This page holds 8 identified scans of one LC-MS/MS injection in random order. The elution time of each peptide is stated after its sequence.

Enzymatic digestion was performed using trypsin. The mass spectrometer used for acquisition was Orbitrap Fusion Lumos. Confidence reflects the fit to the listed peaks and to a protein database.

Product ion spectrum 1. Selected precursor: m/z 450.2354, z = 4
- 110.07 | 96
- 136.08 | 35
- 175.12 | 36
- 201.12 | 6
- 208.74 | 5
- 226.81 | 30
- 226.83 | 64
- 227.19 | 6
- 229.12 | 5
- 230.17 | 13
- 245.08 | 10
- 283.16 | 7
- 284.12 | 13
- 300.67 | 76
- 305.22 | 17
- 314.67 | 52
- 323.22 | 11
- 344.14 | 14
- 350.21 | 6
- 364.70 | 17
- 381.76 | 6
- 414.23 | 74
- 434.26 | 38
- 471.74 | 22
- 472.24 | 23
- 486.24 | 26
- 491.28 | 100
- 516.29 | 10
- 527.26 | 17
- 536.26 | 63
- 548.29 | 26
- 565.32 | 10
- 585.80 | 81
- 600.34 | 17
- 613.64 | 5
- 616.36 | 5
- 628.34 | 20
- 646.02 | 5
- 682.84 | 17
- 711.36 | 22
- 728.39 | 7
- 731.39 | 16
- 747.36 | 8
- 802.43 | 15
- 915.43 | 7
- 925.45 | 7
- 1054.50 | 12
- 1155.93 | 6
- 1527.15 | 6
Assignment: (tmtpro)-EGHVEDVYAYRR
ID confidence: 99%
Identified fragments: 491.28 [b2]; 110.07 [immonium H]; 585.80 [y9(2+)]; 414.23 [y6(2+)]; 536.26 [y8(2+)]; 314.67 [b3(2+)]; 434.26 [b1]; 175.12 [y1]; 136.08 [immonium Y]; 548.29 [y4-17]; 486.24 [b6(2+)]; 472.24 [y7(2+) M+1]; 711.36 [y5-17]; 471.74 [y7(2+)]; 628.34 [b3]; 305.22 [whole tag]; 682.84 [y11(2+)]; 527.26 [y8-18(2+)]; 364.70 [y5(2+)]; 600.34 [a3]; 344.14 [internal VED]; 1054.50 [y8-17]; 565.32 [y4]; 245.08 [internal ED]; 925.45 [y7-17]; 283.16 [y4(2+)]; 728.39 [y5]; 201.12 [internal VE-28]; 229.12 [internal VE]
Recorded at 39.3 min

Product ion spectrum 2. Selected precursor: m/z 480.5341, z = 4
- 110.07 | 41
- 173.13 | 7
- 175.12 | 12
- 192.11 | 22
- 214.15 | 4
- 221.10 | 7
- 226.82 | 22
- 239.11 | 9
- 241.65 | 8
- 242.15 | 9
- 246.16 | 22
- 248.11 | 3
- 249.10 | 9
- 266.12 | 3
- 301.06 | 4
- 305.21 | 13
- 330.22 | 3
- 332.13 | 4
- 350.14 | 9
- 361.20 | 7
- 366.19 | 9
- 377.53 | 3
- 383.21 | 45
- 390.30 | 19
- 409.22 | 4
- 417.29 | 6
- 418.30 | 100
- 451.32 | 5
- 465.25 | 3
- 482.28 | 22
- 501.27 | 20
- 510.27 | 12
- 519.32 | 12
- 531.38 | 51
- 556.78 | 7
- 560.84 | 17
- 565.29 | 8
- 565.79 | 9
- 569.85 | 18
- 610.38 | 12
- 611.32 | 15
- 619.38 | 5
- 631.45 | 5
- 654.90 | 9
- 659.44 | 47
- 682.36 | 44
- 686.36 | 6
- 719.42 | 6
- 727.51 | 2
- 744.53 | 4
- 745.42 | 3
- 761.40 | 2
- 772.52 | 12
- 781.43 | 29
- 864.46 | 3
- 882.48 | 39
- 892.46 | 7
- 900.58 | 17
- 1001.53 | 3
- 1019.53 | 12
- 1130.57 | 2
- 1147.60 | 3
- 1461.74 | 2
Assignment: (tmtpro)-LIQIQHTVAEVHAR
ID confidence: 99%
Identified fragments: 418.30 [b1]; 531.38 [b2]; 659.44 [b3]; 383.21 [y3]; 682.36 [y6]; 110.07 [immonium H]; 882.48 [y8]; 781.43 [y7]; 246.16 [y2]; 482.28 [y4]; 192.11 [y3(2+)]; 501.27 [y9-18(2+)]; 390.30 [a1]; 569.85 [b7(2+)]; 560.84 [b7-18(2+)]; 900.58 [b5]; 611.32 [y5]; 305.21 [whole tag]; 510.27 [y9(2+)]; 610.38 [b8-18(2+)]; 519.32 [b6(2+)]; 772.52 [b4]; 1019.53 [y9]; 175.12 [y1]; 565.79 [y10-17(2+)]; 242.15 [internal IQ]; 239.11 [internal HT]; 654.90 [b9(2+)]; 366.19 [y3-17]; 565.29 [y10-18(2+)]; 241.65 [y4(2+)]; 221.10 [internal HT-18]; 719.42 [b10(2+)]; 686.36 [y12-17(2+)]; 619.38 [b8(2+)]; 631.45 [a3]; 744.53 [a4]; 214.15 [internal IQ-28]; 409.22 [internal HTVA]; 1147.60 [y10]; 266.12 [internal QH]; 864.46 [y8-18]; 465.25 [y4-17]; 1001.53 [y9-18]; 1130.57 [y10-17]
Recorded at 60.7 min

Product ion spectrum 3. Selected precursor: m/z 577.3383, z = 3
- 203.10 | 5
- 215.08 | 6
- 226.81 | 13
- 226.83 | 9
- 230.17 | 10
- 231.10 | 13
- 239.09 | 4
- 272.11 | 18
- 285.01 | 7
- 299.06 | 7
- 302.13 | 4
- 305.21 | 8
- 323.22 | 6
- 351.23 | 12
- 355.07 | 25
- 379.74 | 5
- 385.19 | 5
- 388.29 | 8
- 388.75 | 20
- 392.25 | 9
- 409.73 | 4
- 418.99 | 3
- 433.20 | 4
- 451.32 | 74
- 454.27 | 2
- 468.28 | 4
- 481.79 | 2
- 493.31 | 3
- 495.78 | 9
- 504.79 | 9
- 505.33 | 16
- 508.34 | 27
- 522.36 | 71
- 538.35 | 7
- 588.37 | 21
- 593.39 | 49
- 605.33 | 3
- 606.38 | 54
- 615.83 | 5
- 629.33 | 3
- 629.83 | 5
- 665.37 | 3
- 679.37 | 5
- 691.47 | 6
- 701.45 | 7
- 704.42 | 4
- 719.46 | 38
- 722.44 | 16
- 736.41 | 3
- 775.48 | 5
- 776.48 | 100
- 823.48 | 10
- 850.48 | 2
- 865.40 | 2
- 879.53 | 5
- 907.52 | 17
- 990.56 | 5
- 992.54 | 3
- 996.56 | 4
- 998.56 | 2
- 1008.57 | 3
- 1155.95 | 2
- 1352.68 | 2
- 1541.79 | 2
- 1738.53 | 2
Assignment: (tmtpro)-SLTLGMTEAAK(tmtpro)
ID confidence: 99%
Identified fragments: 776.48 [b5]; 451.32 [y1]; 522.36 [y2]; 606.38 [b3]; 593.39 [y3]; 719.46 [b4]; 588.37 [b3-18]; 907.52 [b6]; 722.44 [y4]; 505.33 [b2]; 231.10 [internal TE]; 823.48 [y5]; 392.25 [b1]; 305.21 [whole tag]; 701.45 [b4-18]; 691.47 [a4]; 990.56 [b7-18]; 879.53 [a6]; 203.10 [internal TE-28]; 704.42 [y4-18]; 302.13 [internal TEA]; 1008.57 [b7]
Recorded at 67.8 min

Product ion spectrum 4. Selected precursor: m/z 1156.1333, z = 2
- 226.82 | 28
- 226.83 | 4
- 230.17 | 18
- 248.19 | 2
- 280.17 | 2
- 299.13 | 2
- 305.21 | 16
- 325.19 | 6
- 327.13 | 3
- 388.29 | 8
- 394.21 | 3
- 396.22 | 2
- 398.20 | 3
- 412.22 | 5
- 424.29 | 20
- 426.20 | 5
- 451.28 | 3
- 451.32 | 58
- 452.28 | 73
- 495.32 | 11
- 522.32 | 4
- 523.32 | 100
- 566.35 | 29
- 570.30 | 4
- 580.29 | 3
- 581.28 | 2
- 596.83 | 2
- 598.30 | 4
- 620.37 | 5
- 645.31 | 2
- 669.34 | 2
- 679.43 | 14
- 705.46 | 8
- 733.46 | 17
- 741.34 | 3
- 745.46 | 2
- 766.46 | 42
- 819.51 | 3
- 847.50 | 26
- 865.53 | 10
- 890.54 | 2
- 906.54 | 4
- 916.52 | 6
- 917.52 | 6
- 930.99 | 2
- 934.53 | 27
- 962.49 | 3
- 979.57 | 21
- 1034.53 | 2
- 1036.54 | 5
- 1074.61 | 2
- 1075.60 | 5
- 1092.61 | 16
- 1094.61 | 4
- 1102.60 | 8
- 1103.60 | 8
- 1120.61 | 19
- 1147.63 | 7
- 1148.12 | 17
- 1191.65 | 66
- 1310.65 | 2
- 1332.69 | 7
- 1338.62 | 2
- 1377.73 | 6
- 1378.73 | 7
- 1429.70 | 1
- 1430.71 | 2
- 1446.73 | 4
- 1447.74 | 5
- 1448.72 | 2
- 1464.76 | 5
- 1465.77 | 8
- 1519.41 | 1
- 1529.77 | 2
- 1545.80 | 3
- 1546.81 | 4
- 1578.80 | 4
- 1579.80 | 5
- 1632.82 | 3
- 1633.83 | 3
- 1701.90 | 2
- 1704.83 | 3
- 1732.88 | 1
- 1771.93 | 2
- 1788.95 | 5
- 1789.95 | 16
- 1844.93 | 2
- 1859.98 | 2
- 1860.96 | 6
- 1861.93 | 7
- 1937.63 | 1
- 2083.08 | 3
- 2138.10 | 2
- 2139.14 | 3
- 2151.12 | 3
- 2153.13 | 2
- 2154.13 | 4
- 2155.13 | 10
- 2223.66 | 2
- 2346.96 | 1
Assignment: (tmtpro)-FAPLNSWPDNVSLDK(tmtpro)
ID confidence: 99%
Identified fragments: 523.32 [b2]; 452.28 [b1]; 1191.65 [y8]; 451.32 [y1]; 766.46 [y4]; 566.35 [y2]; 934.53 [b6]; 847.50 [b5]; 979.57 [y6]; 424.29 [a1]; 1120.61 [b7]; 733.46 [b4]; 1092.61 [a7]; 305.21 [whole tag]; 679.43 [y3]; 495.32 [a2]; 865.53 [y5]; 1103.60 [b7-18 M+1]; 705.46 [a4]; 1465.77 [y10 M+1]; 1102.60 [b7-18]; 1378.73 [y9 M+1]; 1332.69 [b9]; 1377.73 [y9]; 325.19 [internal PLN]; 917.52 [b6-18 M+1]; 916.52 [b6-18]; 1788.95 [y13]; 1447.74 [y10-17]; 1464.76 [y10]; 1579.80 [y11 M+1]; 426.20 [internal PDNV]; 412.22 [internal PLNS]; 620.37 [b3]; 1546.81 [b11 M+1]; 598.30 [internal PLNSW]; 906.54 [a6]; 1094.61 [y7]; 1446.73 [b10]; 1578.80 [y11]; 327.13 [internal PDN]; 1633.83 [b12 M+1]; 819.51 [a5]; 1632.82 [b12]; 1545.80 [b11]; 1430.71 [b10-17 M+1]; 1859.98 [y14]; 396.22 [internal APLN]; 1771.93 [y13-17]; 1429.70 [b10-17]
Recorded at 85.1 min

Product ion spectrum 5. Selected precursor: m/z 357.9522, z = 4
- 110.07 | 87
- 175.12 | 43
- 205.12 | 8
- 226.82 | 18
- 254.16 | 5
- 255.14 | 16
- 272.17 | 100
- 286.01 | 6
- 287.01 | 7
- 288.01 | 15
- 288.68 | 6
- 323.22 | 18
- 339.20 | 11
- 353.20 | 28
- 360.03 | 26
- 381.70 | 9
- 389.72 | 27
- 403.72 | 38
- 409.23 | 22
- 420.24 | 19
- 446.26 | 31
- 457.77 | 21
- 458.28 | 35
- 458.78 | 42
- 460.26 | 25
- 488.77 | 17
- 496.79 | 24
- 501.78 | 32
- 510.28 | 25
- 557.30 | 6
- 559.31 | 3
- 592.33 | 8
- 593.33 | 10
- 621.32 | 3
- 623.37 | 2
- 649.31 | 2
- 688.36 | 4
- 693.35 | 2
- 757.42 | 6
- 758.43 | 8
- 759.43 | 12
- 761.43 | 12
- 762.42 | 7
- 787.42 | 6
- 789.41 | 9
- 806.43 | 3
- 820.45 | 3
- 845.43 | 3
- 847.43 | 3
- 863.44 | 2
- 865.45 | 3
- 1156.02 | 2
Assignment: (tmtpro)-RDETLTHPR
ID confidence: 98%
Identified fragments: 272.17 [y2]; 110.07 [immonium H]; 175.12 [y1]; 403.72 [b4(2+)]; 501.78 [b6-18(2+)]; 353.20 [b3(2+)]; 510.28 [y4]; 460.26 [b5(2+)]; 409.23 [y3]; 255.14 [y2-17]; 205.12 [y3(2+)]; 288.68 [b2(2+)]; 254.16 [y2-18]; 688.36 [b3-17]; 806.43 [b4]; 559.31 [b2-17]; 623.37 [y5]
Recorded at 25.5 min

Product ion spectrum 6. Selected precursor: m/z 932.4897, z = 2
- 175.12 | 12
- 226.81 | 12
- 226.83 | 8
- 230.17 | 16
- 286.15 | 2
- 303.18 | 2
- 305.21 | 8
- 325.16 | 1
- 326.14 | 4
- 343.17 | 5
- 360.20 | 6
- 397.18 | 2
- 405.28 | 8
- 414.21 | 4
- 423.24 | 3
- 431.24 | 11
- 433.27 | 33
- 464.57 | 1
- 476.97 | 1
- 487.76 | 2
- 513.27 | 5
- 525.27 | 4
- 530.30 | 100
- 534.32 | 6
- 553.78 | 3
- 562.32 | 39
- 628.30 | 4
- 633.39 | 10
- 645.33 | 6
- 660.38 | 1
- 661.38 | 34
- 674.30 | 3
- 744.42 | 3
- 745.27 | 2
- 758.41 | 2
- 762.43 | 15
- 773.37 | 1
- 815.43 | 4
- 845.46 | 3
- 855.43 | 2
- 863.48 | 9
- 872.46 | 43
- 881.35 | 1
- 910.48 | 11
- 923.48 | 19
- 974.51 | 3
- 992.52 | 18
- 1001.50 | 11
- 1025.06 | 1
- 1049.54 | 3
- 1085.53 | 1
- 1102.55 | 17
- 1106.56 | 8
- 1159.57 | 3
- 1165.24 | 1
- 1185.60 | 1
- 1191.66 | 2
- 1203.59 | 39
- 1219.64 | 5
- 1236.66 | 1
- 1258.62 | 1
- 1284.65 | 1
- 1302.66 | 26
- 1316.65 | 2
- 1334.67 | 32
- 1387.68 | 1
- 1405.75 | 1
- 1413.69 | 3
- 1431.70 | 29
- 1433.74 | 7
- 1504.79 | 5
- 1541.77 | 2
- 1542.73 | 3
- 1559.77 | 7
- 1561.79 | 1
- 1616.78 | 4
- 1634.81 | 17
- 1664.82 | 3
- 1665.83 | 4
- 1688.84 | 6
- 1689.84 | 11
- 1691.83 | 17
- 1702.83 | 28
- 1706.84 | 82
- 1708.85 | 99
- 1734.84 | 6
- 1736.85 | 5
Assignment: (tmtpro)-QEVTTEGGLDVAGQR
ID confidence: 99%
Identified fragments: 530.30 [y5]; 872.46 [y9]; 1203.59 [y12]; 562.32 [b2]; 661.38 [b3]; 433.27 [b1]; 1334.67 [b10]; 1431.70 [y14]; 1302.66 [y13]; 923.48 [parent-18(2+)]; 992.52 [b6]; 1102.55 [y11]; 762.43 [b4]; 175.12 [y1]; 431.24 [y4]; 1001.50 [y10]; 633.39 [a3]; 863.48 [b5]; 1106.56 [b8]; 405.28 [a1]; 305.21 [whole tag]; 1433.74 [b11]; 534.32 [a2]; 645.33 [y6]; 360.20 [y3]; 343.17 [y3-17]; 1504.79 [b12]; 1219.64 [b9]; 513.27 [y5-17]; 414.21 [y4-17]; 815.43 [y8]; 628.30 [y6-17]; 1049.54 [b7]; 1413.69 [y14-18]; 974.51 [b6-18]; 744.42 [b4-18]; 845.46 [b5-18]; 1191.66 [a9]; 286.15 [y2-17]; 303.18 [y2]; 855.43 [y9-17]; 758.41 [y7]; 1405.75 [a11]; 1284.65 [y13-18]
Recorded at 48.8 min

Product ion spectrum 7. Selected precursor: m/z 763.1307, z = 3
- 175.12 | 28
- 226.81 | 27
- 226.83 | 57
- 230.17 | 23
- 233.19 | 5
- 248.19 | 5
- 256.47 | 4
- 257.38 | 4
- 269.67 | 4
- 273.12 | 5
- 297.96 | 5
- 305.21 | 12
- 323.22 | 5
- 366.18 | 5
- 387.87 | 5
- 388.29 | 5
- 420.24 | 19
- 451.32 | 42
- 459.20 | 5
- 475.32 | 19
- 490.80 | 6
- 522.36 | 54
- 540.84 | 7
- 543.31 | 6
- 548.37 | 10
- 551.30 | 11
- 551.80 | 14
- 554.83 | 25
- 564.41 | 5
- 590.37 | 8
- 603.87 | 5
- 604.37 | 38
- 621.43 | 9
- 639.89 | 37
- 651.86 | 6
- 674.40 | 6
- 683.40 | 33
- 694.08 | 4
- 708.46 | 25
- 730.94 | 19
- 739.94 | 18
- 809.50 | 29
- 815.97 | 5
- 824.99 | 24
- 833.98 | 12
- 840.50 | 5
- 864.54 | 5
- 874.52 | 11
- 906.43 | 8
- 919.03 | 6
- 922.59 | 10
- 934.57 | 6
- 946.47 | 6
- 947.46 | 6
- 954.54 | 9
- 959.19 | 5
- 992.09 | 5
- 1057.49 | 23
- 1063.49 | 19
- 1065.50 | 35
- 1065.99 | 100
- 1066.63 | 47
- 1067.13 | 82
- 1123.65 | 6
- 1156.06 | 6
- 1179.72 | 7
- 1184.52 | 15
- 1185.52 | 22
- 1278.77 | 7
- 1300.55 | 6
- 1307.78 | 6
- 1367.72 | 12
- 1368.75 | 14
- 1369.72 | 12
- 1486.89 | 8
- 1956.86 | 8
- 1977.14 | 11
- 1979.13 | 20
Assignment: (tmtpro)-DQK(tmtpro)GAVASLTSVAK(tmtpro)
ID confidence: 99%
Identified fragments: 522.36 [y2]; 451.32 [y1]; 604.37 [b6(2+)]; 639.89 [b7(2+)]; 683.40 [b8(2+)]; 809.50 [y5]; 554.83 [b5(2+)]; 708.46 [y4]; 730.94 [b9-18(2+)]; 420.24 [b1]; 739.94 [b9(2+)]; 833.98 [b11(2+)]; 305.21 [whole tag]; 874.52 [b12-18(2+)]; 922.59 [y6]; 621.43 [y3]; 590.37 [y9(2+)]; 540.84 [y8(2+)]; 1278.77 [b7]; 1179.72 [y9]; 919.03 [b13(2+)]; 1307.78 [y11]; 934.57 [y13(2+)]; 490.80 [b3(2+)]; 674.40 [b8-18(2+)]
Recorded at 61.6 min

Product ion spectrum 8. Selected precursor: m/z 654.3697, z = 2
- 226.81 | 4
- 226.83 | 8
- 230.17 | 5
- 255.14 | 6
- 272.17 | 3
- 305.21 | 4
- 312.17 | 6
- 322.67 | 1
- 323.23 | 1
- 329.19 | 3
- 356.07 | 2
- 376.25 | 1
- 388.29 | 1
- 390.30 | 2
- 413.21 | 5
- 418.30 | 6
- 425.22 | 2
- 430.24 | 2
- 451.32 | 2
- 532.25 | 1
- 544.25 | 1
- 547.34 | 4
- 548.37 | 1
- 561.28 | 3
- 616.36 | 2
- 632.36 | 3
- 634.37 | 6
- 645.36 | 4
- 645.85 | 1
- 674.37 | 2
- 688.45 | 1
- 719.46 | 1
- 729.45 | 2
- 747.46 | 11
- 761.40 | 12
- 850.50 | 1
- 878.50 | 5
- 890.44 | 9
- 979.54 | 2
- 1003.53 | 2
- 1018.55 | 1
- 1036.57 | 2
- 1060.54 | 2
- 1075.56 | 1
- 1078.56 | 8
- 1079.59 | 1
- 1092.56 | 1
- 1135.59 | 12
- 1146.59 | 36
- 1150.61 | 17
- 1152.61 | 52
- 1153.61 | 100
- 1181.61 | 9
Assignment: (tmtpro)-LESLMTGPR
ID confidence: 99%
Identified fragments: 761.40 [y7]; 747.46 [b4]; 890.44 [y8]; 418.30 [b1]; 312.17 [y3-17]; 634.37 [b3]; 255.14 [y2-17]; 413.21 [y4-17]; 878.50 [b5]; 645.36 [parent-18(2+)]; 305.21 [whole tag]; 547.34 [b2]; 329.19 [y3]; 561.28 [y5]; 272.17 [y2]; 390.30 [a1]; 1036.57 [b7]; 979.54 [b6]; 729.45 [b4-18]; 674.37 [y6]; 430.24 [y4]; 616.36 [b3-18]; 719.46 [a4]; 544.25 [y5-17]; 850.50 [a5]; 1018.55 [b7-18]; 645.85 [parent-17(2+)]
Recorded at 70.0 min